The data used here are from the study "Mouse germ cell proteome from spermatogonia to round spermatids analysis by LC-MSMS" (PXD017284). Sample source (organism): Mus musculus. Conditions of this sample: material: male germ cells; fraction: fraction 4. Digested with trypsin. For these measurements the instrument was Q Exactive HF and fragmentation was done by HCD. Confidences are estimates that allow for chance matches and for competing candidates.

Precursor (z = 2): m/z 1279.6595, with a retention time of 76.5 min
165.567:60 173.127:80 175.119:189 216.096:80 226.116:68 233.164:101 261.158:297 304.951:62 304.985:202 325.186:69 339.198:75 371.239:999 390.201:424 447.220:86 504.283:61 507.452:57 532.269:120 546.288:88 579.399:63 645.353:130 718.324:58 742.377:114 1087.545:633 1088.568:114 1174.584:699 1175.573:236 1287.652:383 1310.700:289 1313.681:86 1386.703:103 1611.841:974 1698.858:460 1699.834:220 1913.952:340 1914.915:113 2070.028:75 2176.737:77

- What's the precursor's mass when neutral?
  2557.304 Da, from (m/z − 1.00728) × 2.

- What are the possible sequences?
  IFEVGVSQSPQVLSPTFGAQDPVR (prob. 0.99)

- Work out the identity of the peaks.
  175.119 [y_1], 216.096 [int SQ], 226.116 [int PQ], 233.164 [a_2], 261.158 [b_2], 325.186 [int PQV], 371.239 [y_3], 390.201 [b_3], 546.288 [b_5], 645.353 [b_6], 742.377 [y_7], 1087.545 [y_10], 1174.584 [y_11], 1287.652 [y_12], 1386.703 [y_13], 1611.841 [y_15], 1698.858 [y_16], 1913.952 [y_18], 2070.028 [y_20]